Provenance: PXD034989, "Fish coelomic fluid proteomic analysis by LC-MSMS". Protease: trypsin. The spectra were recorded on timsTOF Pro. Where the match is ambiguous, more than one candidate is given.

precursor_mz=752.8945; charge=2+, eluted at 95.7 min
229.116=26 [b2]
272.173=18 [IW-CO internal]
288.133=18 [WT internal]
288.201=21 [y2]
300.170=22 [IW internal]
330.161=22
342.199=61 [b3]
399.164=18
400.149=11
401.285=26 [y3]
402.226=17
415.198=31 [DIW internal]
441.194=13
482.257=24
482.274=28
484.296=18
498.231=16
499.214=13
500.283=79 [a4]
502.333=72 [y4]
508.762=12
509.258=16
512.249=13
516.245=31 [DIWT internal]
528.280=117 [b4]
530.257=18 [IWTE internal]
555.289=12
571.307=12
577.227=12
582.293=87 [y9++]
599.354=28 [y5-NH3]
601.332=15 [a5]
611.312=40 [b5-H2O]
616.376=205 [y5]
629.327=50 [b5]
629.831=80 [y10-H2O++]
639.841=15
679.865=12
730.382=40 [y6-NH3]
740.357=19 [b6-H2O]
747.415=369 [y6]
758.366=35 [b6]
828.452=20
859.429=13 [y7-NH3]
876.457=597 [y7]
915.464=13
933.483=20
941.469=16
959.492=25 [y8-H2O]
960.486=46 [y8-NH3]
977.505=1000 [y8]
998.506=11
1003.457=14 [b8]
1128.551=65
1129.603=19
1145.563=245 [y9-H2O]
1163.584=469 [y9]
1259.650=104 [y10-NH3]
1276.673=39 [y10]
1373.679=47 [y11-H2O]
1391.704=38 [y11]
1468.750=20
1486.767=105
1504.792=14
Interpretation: LDIWTEMNTLLR - near certain
Formula: C67H109N17O20S | Mass error: -0.7 ppm | Bonds covered: 10 of 11 | Neutral mass: 1503.774 Da